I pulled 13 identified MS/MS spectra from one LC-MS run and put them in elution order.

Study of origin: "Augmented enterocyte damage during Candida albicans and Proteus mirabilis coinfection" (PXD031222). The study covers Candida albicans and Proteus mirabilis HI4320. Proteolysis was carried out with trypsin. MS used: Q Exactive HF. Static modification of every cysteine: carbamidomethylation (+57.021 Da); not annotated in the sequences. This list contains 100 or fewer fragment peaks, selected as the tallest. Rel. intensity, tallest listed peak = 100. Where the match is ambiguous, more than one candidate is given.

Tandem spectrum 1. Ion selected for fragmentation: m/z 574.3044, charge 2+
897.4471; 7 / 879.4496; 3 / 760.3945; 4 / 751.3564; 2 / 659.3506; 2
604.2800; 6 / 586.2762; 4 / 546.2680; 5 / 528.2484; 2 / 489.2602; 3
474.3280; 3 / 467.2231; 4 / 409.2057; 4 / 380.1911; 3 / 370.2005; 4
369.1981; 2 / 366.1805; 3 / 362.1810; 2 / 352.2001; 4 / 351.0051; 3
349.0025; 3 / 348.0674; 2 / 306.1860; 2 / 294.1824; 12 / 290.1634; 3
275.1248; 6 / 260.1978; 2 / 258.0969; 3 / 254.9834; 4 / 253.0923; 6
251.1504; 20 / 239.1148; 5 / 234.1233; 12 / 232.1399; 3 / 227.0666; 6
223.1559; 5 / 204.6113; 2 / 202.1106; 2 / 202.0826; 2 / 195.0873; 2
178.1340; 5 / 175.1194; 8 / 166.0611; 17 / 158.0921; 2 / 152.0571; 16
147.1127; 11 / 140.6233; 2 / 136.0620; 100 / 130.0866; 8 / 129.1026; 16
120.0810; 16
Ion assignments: 147.1127 = y1 +K, 294.1824 = y2 +F, 409.2057 = y3 +D, 546.2680 = y4 +H, 659.3506 = y5 +L, 760.3945 = y6 +T, 897.4471 = y7 +H, 251.1504 = b2 +IH, 489.2602 = b4 +HT, 370.2005 = b6++ +LH, 129.1026 = y1-H2O, 130.0866 = y1-NH3, 528.2484 = y4-H2O, 879.4496 = y7-H2O, 223.1559 = a2, 352.2001 = int HTL, 467.2231 = int TLHD, 120.0810 = immonium F
Leading candidate: IHHTLHDFK
ID confidence: secure, 99%
Neutral mass: 1146.594 Da

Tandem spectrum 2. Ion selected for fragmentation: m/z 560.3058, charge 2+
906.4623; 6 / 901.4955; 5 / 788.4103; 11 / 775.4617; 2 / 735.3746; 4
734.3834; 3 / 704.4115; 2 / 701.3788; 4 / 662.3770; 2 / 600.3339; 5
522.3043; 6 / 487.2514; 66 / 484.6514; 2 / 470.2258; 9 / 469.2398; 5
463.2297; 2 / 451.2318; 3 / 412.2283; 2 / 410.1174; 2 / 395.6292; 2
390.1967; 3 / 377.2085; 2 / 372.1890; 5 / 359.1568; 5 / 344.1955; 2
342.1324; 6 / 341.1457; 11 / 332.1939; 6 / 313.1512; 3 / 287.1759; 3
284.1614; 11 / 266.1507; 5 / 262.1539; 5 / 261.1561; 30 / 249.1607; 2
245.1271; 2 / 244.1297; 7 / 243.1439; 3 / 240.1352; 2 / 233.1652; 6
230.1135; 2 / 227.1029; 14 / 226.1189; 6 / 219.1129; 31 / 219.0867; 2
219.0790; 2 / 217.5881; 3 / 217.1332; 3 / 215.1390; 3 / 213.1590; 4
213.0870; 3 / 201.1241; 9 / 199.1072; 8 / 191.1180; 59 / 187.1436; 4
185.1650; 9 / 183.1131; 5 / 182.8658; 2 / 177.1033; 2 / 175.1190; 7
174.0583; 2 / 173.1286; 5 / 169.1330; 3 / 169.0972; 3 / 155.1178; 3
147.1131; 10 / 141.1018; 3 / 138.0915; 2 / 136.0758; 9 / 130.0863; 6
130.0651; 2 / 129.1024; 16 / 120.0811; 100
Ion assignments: 147.1131 = y1 +K, 261.1561 = y2 +N, 390.1967 = y3 +E, 487.2514 = y4 +P, 600.3339 = y5 +L, 701.3788 = y6 +T, 788.4103 = y7 +S, 901.4955 = y8 +L, 219.1129 = b2 +AF, 332.1939 = b3 +L, 129.1024 = y1-H2O, 130.0863 = y1-NH3, 243.1439 = y2-H2O, 244.1297 = y2-NH3, 372.1890 = y3-H2O, 469.2398 = y4-H2O, 470.2258 = y4-NH3, 191.1180 = a2, 173.1286 = int LS-CO, 183.1131 = int LS-H2O, 187.1436 = int TL-CO, 199.1072 = int PE-CO, 201.1241 = int LS, 215.1390 = int TL, 227.1029 = int PE, 341.1457 = int PEN, 120.0811 = immonium F
Leading candidate: AFLSTLPENK
ID confidence: secure, 99%
Neutral mass: 1118.597 Da

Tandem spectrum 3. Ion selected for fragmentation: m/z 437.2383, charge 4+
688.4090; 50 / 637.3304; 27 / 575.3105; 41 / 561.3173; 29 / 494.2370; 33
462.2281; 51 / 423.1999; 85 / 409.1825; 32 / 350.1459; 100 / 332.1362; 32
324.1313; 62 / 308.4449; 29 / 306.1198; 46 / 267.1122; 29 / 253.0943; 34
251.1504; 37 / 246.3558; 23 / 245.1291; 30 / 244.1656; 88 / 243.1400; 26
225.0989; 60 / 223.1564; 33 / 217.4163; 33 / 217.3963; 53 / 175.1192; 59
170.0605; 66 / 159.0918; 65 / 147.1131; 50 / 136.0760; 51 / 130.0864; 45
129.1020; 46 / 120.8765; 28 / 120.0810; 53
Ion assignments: 175.1192 = y1 +R, 462.2281 = y4 +GTE, 575.3105 = y5 +I, 688.4090 = y6 +I, 253.0943 = b2 +HD, 324.1313 = b3 +A, 423.1999 = b4 +V, 306.1198 = b3-H2O, 225.0989 = a2
Leading candidate: HDAVLASGGLHIIGTER
ID confidence: probable, 90%
Neutral mass: 1744.924 Da

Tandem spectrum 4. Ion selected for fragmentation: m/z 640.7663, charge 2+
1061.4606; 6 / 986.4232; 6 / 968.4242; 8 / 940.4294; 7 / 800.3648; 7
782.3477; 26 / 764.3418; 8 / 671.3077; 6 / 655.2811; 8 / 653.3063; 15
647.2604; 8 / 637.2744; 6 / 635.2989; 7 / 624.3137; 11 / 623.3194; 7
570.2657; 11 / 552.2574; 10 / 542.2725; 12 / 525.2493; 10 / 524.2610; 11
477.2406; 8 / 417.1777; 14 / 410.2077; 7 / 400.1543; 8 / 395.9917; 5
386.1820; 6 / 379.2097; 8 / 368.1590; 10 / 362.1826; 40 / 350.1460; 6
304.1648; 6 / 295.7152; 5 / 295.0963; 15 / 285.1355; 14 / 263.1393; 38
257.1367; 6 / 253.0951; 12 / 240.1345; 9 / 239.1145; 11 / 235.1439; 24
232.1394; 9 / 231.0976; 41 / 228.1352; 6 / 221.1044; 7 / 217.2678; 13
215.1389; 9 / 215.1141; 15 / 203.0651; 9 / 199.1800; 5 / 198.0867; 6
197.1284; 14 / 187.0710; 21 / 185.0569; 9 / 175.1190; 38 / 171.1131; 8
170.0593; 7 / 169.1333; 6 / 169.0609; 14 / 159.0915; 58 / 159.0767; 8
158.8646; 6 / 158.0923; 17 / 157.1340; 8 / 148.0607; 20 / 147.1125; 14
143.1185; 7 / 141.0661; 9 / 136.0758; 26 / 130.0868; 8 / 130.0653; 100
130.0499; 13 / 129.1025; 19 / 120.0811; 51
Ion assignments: 148.0607 = y1 +E, 295.0963 = y2 +M[+15.9949], 187.0710 = b2 +EG, 570.2657 = b5 +VFH, 671.3077 = b6 +T, 800.3648 = b7 +E, 986.4232 = b8 +W, 130.0499 = y1-H2O, 231.0976 = y2-CH4SO, 417.1777 = y3-CH4SO, 169.0609 = b2-H2O, 552.2574 = b5-H2O, 653.3063 = b6-H2O, 782.3477 = b7-H2O, 968.4242 = b8-H2O, 159.0767 = a2, 542.2725 = a5, 304.1648 = int GVF, 386.1820 = int FHT, 120.0811 = immonium F, 159.0915 = immonium W
Leading candidate: EGVFHTEWM[+15.9949]E
ID confidence: secure, 99%
Neutral mass: 1279.518 Da

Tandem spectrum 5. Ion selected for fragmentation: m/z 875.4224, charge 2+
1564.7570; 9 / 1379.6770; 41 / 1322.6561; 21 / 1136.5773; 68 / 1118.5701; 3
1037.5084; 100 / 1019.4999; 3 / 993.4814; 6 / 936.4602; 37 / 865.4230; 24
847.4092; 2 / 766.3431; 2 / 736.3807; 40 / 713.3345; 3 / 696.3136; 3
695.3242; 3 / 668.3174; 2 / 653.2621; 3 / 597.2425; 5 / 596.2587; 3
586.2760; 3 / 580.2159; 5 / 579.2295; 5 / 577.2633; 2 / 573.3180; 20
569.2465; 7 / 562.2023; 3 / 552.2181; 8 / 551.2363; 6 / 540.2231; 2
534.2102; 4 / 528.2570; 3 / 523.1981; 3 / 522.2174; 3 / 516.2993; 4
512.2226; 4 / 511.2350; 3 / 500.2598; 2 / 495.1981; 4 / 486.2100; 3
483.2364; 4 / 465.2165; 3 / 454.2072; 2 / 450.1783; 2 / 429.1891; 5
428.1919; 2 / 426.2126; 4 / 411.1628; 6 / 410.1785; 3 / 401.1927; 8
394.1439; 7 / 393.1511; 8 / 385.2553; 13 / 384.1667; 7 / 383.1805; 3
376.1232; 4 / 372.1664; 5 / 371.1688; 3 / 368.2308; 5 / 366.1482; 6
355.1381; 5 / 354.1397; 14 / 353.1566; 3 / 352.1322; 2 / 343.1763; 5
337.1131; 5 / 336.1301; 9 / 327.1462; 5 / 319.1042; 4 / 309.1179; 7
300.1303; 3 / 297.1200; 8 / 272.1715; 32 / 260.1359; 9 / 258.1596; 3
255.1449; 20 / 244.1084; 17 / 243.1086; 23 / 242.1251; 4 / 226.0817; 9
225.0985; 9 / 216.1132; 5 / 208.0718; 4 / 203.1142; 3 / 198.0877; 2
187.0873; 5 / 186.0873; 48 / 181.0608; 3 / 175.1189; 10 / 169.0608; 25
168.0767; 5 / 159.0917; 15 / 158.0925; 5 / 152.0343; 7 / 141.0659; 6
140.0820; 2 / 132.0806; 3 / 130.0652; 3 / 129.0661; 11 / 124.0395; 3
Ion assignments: 175.1189 = y1 +R, 272.1715 = y2 +P, 385.2553 = y3 +L, 516.2993 = y4 +M, 573.3180 = y5 +G, 736.3807 = y6 +Y, 865.4230 = y7 +E, 936.4602 = y8 +A, 1037.5084 = y9 +T, 1136.5773 = y10 +V, 1322.6561 = y11 +W, 1379.6770 = y12 +G, 1564.7570 = y14 +GQ, 186.0873 = b2 +GQ, 243.1086 = b3 +G, 371.1688 = b4 +Q, 428.1919 = b5 +G, 713.3345 = b7 +WV, 255.1449 = y2-NH3, 368.2308 = y3-NH3, 847.4092 = y7-H2O, 1019.4999 = y9-H2O, 1118.5701 = y10-H2O, 168.0767 = b2-H2O, 169.0608 = b2-NH3, 225.0985 = b3-H2O, 226.0817 = b3-NH3, 353.1566 = b4-H2O, 354.1397 = b4-NH3, 410.1785 = b5-H2O, 411.1628 = b5-NH3, 596.2587 = b6-H2O, 597.2425 = b6-NH3, 695.3242 = b7-H2O, 696.3136 = b7-NH3, 158.0925 = a2, 216.1132 = int GW-CO, 244.1084 = int GW, 343.1763 = int GWV, 352.1322 = int YGM, 372.1664 = int QGW, 429.1891 = int GQGW, 465.2165 = int YGML, 159.0917 = immonium W
Leading candidate: GQGQGWVTAEYGMLPR
ID confidence: secure, 99%
Neutral mass: 1748.830 Da

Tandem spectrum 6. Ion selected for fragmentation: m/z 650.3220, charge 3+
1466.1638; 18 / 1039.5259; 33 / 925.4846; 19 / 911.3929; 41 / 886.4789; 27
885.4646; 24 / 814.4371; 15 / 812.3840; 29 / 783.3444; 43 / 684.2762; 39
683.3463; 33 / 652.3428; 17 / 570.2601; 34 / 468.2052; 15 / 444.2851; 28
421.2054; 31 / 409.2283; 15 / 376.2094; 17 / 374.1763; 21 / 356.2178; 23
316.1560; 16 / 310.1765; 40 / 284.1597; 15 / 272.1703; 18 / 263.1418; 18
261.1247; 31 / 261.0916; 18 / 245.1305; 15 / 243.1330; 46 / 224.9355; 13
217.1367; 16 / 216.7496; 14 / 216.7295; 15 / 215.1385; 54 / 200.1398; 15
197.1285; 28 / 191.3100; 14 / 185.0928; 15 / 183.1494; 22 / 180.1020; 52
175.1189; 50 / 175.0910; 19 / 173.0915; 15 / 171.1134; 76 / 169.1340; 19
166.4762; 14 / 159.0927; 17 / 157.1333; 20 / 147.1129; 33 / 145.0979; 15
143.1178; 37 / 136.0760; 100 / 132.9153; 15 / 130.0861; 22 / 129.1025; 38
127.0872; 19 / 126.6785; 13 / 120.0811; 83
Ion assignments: 147.1129 = y1 +K, 310.1765 = y2 +Y, 570.2601 = y4 +ME, 683.3463 = y5 +I, 812.3840 = y6 +E, 925.4846 = y7 +I, 468.2052 = b4, 684.2762 = b6 +TD, 783.3444 = b7 +V, 911.3929 = b8 +Q, 129.1025 = y1-H2O, 130.0861 = y1-NH3, 421.2054 = y3-H2O, 175.0910 = a2, 356.2178 = int IIE, 374.1763 = int EIM, 136.0760 = immonium Y
Leading candidate: AMQHTDVQIIEIMEYK
ID confidence: secure, 99%
Neutral mass: 1947.944 Da

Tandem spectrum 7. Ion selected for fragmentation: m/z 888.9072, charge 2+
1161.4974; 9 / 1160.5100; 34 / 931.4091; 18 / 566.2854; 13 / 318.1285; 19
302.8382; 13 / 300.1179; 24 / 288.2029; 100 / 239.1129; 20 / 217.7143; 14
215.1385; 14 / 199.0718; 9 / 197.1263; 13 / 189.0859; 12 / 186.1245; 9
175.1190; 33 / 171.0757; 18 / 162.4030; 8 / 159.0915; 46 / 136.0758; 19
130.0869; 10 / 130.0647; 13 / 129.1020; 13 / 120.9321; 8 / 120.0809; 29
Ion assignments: 175.1190 = y1 +R, 288.2029 = y2 +I, 566.2854 = y4 +YD, 931.4091 = y7 +YSD, 1160.5100 = y9 +TQ, 189.0859 = b2 +TS, 318.1285 = b3 +E, 171.0757 = b2-H2O, 300.1179 = b3-H2O, 197.1263 = int LT-H2O, 215.1385 = int LT, 136.0758 = immonium Y, 159.0915 = immonium W
Leading candidate: TSEWLTQYSDYDIR
ID confidence: secure, 99%
Neutral mass: 1775.800 Da

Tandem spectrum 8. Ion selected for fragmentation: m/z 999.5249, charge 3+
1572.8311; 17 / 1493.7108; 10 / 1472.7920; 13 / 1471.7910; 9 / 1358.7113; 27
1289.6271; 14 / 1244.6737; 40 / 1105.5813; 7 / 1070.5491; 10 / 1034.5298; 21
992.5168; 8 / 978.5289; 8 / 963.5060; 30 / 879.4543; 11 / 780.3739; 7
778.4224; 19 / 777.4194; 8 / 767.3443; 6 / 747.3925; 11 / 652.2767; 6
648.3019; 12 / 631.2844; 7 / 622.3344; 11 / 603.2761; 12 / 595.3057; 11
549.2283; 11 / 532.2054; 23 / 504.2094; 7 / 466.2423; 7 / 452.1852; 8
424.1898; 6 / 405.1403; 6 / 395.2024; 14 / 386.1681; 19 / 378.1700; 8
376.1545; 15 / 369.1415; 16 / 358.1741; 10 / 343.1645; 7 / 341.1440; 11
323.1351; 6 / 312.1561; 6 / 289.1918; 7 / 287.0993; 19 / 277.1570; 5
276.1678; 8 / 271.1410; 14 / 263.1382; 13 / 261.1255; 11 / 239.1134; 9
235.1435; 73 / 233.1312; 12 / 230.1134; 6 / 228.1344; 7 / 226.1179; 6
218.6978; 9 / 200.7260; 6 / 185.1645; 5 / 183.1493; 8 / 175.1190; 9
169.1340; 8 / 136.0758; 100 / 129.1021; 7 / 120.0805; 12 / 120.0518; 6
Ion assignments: 175.1190 = y1 +R, 395.2024 = y3 +GY, 622.3344 = y5 +NL, 778.4224 = y7 +GV, 963.5060 = y9 +GQ, 1034.5298 = y10 +A, 1244.6737 = y12 +PL, 1358.7113 = y13 +N, 1471.7910 = y14 +I, 1572.8311 = y15 +T, 263.1382 = b2 +YV, 378.1700 = b3 +D, 549.2283 = b5 +NG, 648.3019 = b6 +V, 532.2054 = b5-NH3, 631.2844 = b6-NH3, 235.1435 = a2, 228.1344 = int IN, 239.1134 = int HT, 271.1410 = int NGV, 287.0993 = int DNG, 386.1681 = int VDNG, 466.2423 = int HTIN, 136.0758 = immonium Y, 1472.7920 = y14 isotope
Leading candidate: YVDNGVILVGDAAHTINPLAGQGVNLGYR
ID confidence: secure, 99%
Neutral mass: 2995.553 Da

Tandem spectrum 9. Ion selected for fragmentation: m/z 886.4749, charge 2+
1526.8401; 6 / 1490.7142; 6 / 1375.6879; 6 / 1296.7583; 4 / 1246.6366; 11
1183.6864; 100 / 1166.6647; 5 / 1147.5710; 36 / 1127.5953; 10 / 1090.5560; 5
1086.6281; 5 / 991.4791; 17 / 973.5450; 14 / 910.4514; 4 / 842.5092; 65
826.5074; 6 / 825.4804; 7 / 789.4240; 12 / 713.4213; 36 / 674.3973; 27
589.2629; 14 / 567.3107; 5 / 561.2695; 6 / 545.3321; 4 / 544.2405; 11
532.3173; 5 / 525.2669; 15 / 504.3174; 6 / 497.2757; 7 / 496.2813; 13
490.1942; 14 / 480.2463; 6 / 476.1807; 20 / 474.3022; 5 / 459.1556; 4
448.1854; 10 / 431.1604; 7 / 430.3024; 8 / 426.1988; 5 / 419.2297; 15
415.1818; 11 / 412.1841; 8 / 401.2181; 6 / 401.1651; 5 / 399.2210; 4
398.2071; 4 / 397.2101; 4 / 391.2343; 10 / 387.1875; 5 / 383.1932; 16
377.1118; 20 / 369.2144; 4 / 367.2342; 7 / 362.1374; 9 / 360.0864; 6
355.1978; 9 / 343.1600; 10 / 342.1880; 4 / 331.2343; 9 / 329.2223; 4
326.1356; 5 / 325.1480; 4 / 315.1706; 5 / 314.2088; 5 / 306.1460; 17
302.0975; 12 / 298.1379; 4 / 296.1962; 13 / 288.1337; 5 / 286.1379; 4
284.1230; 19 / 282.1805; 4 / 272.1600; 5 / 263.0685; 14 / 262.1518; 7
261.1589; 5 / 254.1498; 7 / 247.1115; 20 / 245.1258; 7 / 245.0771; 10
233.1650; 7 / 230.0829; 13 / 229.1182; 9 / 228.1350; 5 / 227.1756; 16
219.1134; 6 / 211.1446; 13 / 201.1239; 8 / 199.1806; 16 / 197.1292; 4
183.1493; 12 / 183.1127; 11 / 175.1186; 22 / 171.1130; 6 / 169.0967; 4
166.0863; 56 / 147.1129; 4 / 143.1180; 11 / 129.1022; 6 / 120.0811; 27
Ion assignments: 175.1186 = y1 +R, 474.3022 = y4 +SLV, 842.5092 = y8, 973.5450 = y9 +M, 1086.6281 = y10 +L, 1183.6864 = y11 +P, 1296.7583 = y12 +L, 247.1115 = b2 +VM[+15.9949], 362.1374 = b3 +D, 476.1807 = b4 +N, 589.2629 = b5 +L, 825.4804 = y8-NH3, 1166.6647 = y11-NH3, 183.1127 = b2-CH4SO, 298.1379 = b3-CH4SO, 412.1841 = b4-CH4SO, 459.1556 = b4-NH3, 525.2669 = b5-CH4SO, 219.1134 = a2, 448.1854 = a4, 561.2695 = a5, 254.1498 = int GLT-H2O, 272.1600 = int GLT, 343.1600 = int DNL, 369.2144 = int PGLT, 377.1118 = int M[+15.9949]DN, 490.1942 = int M[+15.9949]DNL
Leading candidate: VM[+15.9949]DNLPLMPGLTSLVR
ID confidence: secure, 99%
Neutral mass: 1770.935 Da
Looks chimeric with: GLIDEVGVSDDWLISR (2+, m/z 887.45): 171.1130 = b2, 262.1518 = y2, 399.2210 = b4, 674.3973 = y5, 789.4240 = y6, 991.4791 = y8, 1090.5560 = y9, 1147.5710 = y10, 1246.6366 = y11, 1375.6879 = y12, 1490.7142 = y13

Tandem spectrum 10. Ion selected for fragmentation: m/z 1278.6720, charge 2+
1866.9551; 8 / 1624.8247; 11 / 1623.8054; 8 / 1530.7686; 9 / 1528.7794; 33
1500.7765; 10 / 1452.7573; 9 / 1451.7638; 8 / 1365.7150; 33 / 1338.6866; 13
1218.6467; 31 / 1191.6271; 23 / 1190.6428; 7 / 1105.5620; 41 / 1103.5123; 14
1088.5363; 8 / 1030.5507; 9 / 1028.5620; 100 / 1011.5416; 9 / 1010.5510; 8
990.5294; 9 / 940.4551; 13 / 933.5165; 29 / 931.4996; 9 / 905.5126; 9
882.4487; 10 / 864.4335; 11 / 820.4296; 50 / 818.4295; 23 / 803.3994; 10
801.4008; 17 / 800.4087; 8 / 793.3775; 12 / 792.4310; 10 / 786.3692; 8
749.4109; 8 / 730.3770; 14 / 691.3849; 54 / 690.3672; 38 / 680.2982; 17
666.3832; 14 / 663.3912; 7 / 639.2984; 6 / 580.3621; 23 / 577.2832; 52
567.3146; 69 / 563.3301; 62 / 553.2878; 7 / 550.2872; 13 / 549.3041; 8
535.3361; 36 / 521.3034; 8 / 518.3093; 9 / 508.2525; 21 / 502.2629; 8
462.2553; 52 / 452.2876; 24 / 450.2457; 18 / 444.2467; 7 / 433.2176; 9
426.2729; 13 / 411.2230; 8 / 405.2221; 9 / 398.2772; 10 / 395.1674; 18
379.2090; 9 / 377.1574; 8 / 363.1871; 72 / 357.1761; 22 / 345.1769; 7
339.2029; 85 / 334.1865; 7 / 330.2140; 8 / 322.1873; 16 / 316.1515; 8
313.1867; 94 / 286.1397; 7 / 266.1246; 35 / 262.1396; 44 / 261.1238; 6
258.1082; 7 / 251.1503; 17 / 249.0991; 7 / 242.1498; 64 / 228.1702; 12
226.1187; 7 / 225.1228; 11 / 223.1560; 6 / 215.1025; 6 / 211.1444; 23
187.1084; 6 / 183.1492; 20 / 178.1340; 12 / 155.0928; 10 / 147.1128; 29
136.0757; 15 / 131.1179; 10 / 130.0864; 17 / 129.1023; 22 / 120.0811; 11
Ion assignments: 147.1128 = y1 +K, 262.1396 = y2 +D, 363.1871 = y3 +T, 462.2553 = y4 +V, 577.2832 = y5 +D, 690.3672 = y6 +L, 818.4295 = y7 +Q, 1028.5620 = y9 +PL, 1191.6271 = y10 +Y, 1338.6866 = y11 +F, 1451.7638 = y12 +L, 242.1498 = b2 +LQ, 313.1867 = b3 +A, 426.2729 = b4 +L, 563.3301 = b5 +H, 691.3849 = b6 +Q, 820.4296 = b7 +E, 933.5165 = b8 +L, 990.5294 = b9 +G, 1105.5620 = b10 +D, 1218.6467 = b11 +L, 1365.7150 = b12 +F, 1528.7794 = b13 +Y, 129.1023 = y1-H2O, 130.0864 = y1-NH3, 345.1769 = y3-H2O, 444.2467 = y4-H2O, 800.4087 = y7-H2O, 801.4008 = y7-NH3, 1010.5510 = y9-H2O, 1011.5416 = y9-NH3, 225.1228 = b2-NH3, 803.3994 = b7-NH3, 1088.5363 = b10-NH3, 398.2772 = a4, 535.3361 = a5, 663.3912 = a6, 792.4310 = a7, 1500.7765 = a13, 183.1492 = int PL-CO, 187.1084 = int DV-CO, 211.1444 = int PL, 215.1025 = int DV, 223.1560 = int LH-CO, 251.1503 = int LH, 258.1082 = int QE, 261.1238 = int YP, 266.1246 = int HQ, 286.1397 = int LGD, 316.1515 = int DVT, 322.1873 = int ALH, 339.2029 = int PLQ, 357.1761 = int QLD, 377.1574 = int HQE-H2O, 379.2090 = int LHQ, 395.1674 = int HQE, 450.2457 = int QALH, 452.2876 = int PLQL, 502.2629 = int YPLQ, 508.2525 = int LHQE, 567.3146 = int PLQLD, 666.3832 = int PLQLDV, 120.0811 = immonium F, 136.0757 = immonium Y, 1452.7573 = y12 isotope
Leading candidate: LQALHQELGDLFYPLQLDVTDK
ID confidence: secure, 99%
Neutral mass: 2555.329 Da

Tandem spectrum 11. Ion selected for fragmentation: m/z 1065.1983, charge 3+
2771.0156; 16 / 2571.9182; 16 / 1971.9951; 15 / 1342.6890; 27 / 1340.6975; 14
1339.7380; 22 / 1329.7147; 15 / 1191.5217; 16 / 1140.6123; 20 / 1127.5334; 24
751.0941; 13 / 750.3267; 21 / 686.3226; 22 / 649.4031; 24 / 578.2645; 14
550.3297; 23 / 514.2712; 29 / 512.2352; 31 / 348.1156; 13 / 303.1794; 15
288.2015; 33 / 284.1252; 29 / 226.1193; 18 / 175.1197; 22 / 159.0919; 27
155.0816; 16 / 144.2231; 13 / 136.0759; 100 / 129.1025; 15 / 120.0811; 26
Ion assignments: 175.1197 = y1 +R, 303.1794 = y2 +Q, 578.2645 = y4 +M[+15.9949]Q, 750.3267 = y6 +GD, 1191.5217 = y10, 550.3297 = b5, 649.4031 = b6 +V, 1140.6123 = b10, 1342.6890 = b12 +SD, 686.3226 = y6-CH4SO, 136.0759 = immonium Y
Leading candidate: VSLIHVDVNYSDLYTGLIDVNLGDM[+15.9949]QQR
ID confidence: probable, 90%
Neutral mass: 3192.573 Da

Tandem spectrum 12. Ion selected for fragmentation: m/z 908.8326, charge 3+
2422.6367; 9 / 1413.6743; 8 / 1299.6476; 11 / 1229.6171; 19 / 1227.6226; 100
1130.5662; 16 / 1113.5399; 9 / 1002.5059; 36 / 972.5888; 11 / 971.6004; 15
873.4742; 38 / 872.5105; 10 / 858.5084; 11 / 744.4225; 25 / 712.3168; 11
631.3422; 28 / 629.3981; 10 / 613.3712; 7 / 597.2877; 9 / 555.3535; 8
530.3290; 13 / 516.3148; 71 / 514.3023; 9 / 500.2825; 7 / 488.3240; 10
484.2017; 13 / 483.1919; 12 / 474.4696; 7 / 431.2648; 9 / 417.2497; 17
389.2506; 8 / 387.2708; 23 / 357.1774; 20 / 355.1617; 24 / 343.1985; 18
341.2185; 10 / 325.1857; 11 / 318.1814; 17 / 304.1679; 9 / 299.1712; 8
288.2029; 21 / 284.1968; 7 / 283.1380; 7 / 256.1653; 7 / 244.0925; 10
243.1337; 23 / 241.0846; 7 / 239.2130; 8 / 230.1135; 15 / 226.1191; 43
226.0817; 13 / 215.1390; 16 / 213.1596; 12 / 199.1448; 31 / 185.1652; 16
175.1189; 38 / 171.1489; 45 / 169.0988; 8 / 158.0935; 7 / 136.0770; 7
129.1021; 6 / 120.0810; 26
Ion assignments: 175.1189 = y1 +R, 288.2029 = y2 +I, 387.2708 = y3 +V, 631.3422 = y5 +DE, 744.4225 = y6 +I, 873.4742 = y7 +E, 1002.5059 = y8 +E, 1130.5662 = y9 +Q, 1227.6226 = y10 +P, 199.1448 = b2 +VV, 516.3148 = b5 +FGL, 629.3981 = b6 +L, 858.5084 = b8 +TQ, 971.6004 = b9 +L, 158.0935 = y1-NH3, 1113.5399 = y9-NH3, 171.1489 = a2, 488.3240 = a5, 169.0988 = int AP, 185.1652 = int LV-CO, 213.1596 = int LV, 215.1390 = int LT, 226.0817 = int EN-H2O, 226.1191 = int PQ, 230.1135 = int TQ, 243.1337 = int LE, 244.0925 = int EN, 283.1380 = int NAP, 284.1968 = int GLL, 304.1679 = int VFG, 318.1814 = int FGL, 325.1857 = int LTQ-H2O, 341.2185 = int QLV, 343.1985 = int LTQ, 355.1617 = int PQE, 357.1774 = int LEN, 417.2497 = int VFGL, 431.2648 = int FGLL, 484.2017 = int PQEE, 597.2877 = int PQEEI, 712.3168 = int PQEEID, 120.0810 = immonium F
Leading candidate: VVFGLLTQLVLENAPQEEIDEVIR
ID confidence: secure, 99%
Neutral mass: 2723.476 Da

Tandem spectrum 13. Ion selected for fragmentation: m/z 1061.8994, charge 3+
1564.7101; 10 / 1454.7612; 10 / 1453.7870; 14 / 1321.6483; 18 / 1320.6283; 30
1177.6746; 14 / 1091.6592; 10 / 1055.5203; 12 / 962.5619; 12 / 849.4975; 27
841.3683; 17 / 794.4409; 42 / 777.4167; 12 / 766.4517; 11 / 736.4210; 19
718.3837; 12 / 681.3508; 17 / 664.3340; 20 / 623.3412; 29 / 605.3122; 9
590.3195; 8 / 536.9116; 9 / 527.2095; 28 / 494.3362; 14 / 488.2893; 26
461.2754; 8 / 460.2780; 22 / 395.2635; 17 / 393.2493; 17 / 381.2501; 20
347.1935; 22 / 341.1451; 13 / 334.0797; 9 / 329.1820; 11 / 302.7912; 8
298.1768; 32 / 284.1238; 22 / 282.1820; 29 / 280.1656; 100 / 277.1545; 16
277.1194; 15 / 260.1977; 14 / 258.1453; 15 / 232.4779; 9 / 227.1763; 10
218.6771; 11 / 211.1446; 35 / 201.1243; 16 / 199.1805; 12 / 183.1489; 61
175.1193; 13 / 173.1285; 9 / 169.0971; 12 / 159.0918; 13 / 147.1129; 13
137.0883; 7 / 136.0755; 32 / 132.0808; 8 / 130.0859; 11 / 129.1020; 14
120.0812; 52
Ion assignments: 147.1129 = y1 +K, 347.1935 = y3 +AE, 460.2780 = y4 +L, 623.3412 = y5 +Y, 736.4210 = y6 +I, 849.4975 = y7 +L, 1177.6746 = y11, 1453.7870 = y13 +FE, 211.1446 = b2 +IP, 282.1820 = b3 +A, 395.2635 = b4 +I, 494.3362 = b5 +V, 794.4409 = b8 +DNA, 1320.6283 = b14, 129.1020 = y1-H2O, 130.0859 = y1-NH3, 258.1453 = y2-H2O, 329.1820 = y3-H2O, 718.3837 = y13-H2O++, 777.4167 = b8-NH3, 183.1489 = a2, 169.0971 = int PA, 173.1285 = int LS-CO, 199.1805 = int IL-CO, 201.1243 = int LS, 227.1763 = int IL, 277.1194 = int FE, 277.1545 = int IY, 280.1656 = int PLS-H2O, 284.1238 = int PAD, 298.1768 = int PLS, 341.1451 = int PADG, 381.2501 = int PAIV, 461.2754 = int LSIF, 527.2095 = int PADGGE, 120.0812 = immonium F, 136.0755 = immonium Y
Leading candidate: IPAIVDNAPADGGEPLSIFESGAILIYLAEK
ID confidence: probable, 90%
Neutral mass: 3182.676 Da